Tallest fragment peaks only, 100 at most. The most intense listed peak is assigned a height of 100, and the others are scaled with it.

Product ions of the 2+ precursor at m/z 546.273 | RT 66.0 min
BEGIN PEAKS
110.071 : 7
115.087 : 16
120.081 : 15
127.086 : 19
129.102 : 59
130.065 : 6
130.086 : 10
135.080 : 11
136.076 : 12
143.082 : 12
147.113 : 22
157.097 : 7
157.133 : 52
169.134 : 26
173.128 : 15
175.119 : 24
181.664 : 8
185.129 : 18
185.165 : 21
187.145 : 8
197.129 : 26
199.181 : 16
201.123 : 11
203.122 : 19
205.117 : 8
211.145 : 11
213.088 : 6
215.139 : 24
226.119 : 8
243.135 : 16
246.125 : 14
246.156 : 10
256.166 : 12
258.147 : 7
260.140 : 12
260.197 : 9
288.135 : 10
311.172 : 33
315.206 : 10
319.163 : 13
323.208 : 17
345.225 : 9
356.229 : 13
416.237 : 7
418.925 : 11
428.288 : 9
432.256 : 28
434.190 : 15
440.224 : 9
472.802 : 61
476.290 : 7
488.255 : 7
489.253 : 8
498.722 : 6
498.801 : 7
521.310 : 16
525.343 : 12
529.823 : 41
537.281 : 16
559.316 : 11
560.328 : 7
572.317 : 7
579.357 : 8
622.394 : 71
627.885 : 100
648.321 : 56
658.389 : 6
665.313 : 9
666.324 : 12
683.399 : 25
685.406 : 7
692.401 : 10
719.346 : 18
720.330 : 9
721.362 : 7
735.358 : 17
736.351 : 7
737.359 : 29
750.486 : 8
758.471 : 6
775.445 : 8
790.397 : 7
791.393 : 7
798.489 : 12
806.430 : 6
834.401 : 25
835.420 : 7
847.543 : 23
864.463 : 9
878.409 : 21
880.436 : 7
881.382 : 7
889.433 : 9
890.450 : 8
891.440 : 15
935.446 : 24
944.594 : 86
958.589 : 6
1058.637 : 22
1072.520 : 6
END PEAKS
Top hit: GVTWTIDGDK
Match confidence: high
Mods: none; Calculated mass: 1090.5295 Da; Matched intensity: 14%; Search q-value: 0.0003; Protein match: ABC transporter ATP-binding/permease protein Rv1747 (Rv1747, O65934); Species: Mycobacterium tuberculosis; Measured neutral mass: 1090.531 Da; Stretches of unproven order: G1-V2, T5-I6, G8-D9
Peaks accounted for: a(2) 129.102, y(6) 648.321, y(7) 834.401, y(8) 935.446, y(1) 147.113, y(4) 434.190, y(3) 319.163, y(1)-NH3 130.086, b(3) 258.147, b(2) 157.097
Apparently also in the isolation window: AALEPVNPPKPPPAIK (3+, m/z 546.99): b(2) 143.082, b(3) 256.166, y(2) 260.197, y(4) 428.288, y(5) 525.343, y(6) 622.394, y(7) 750.486, y(8) 847.543, y(9) 944.594, y(10) 1058.637

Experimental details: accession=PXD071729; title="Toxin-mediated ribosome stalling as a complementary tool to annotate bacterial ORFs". In terms of species, the sample is from Mycobacterium tuberculosis H37Rv. Cleaved with trypsin. MS instrument: Orbitrap Eclipse.